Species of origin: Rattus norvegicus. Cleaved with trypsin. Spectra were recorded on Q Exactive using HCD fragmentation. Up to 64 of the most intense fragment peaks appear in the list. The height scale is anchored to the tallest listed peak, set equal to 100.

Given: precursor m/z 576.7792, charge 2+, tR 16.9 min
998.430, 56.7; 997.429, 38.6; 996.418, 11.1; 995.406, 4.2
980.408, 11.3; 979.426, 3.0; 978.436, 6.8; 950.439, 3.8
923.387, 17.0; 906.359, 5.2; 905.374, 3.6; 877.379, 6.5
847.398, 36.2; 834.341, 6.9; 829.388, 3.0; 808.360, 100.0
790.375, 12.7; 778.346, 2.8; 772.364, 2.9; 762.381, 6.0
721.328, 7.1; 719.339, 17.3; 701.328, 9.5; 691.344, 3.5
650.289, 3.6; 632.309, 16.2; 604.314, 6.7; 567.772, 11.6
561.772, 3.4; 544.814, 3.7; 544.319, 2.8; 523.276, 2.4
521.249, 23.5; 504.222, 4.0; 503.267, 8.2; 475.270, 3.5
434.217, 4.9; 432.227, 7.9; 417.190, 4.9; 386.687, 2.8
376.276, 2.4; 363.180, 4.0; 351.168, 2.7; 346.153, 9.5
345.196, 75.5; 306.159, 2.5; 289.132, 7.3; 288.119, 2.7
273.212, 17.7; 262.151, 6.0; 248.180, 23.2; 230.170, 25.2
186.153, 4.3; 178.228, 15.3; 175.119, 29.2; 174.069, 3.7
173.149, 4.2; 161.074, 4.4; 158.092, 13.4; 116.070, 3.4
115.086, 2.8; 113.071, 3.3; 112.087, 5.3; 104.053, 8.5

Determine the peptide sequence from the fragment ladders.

Precursor (2+) at m/z 576.7792: neutral mass 1151.544 Da.

From a start of water plus a proton (19.018), the y ions read from the C-terminal end:
y1 175.119: +156.101 = R
y2 306.159: +131.040 = M
y3 363.180: +57.021 = G
y4 434.217: +71.037 = A
y5 521.249: +87.032 = S
y6 650.289: +129.040 = E
y7 721.328: +71.039 = A
y8 808.360: +87.032 = S
Taking the last y ion from MH+ leaves 344.19 = a gap consistent with D, after taking off the terminal +229.16

b series, N-terminal residue first, counted from a proton (1.007):
b1 345.196: +344.189 = a gap consistent with D, after taking off the terminal +229.16
b2 432.227: +87.031 = S
b3 503.267: +71.040 = A
b4 632.309: +129.042 = E
b5 719.339: +87.030 = S
b6 790.375: +71.036 = A
b7 847.398: +57.023 = G
b8 978.436: +131.038 = M
Mass difference, last b ion to MH+ minus H2O: 156.10 = R

Partial sequence: [gap 344.189]SAESAGMR.

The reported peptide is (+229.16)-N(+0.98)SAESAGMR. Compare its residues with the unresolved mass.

344.189 Da is (+229.16)-N(+0.98), whose residues add up to 344.190.
Peptide mass: 1151.544 Da (calculated).

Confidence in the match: firm
Annotated peaks:
104.053	imm M
112.087	imm R-NH3
158.092	y_1-NH3
175.119	y_1
230.170	tag ion
288.119	int SAE
289.132	y_2-NH3
306.159	y_2
345.196	b_1
346.153	y_3-NH3
363.180	y_3
417.190	y_4-NH3
432.227	b_2
434.217	y_4
475.270	a_3
503.267	b_3
504.222	y_5-NH3
521.249	y_5
567.772	precursor-H2O²⁺
604.314	a_4
632.309	b_4
650.289	y_6
691.344	a_5
701.328	b_5-H2O
719.339	b_5
721.328	y_7
762.381	a_6
772.364	b_6-H2O
790.375	b_6
808.360	y_8
829.388	b_7-H2O
847.398	b_7
950.439	a_8
978.436	b_8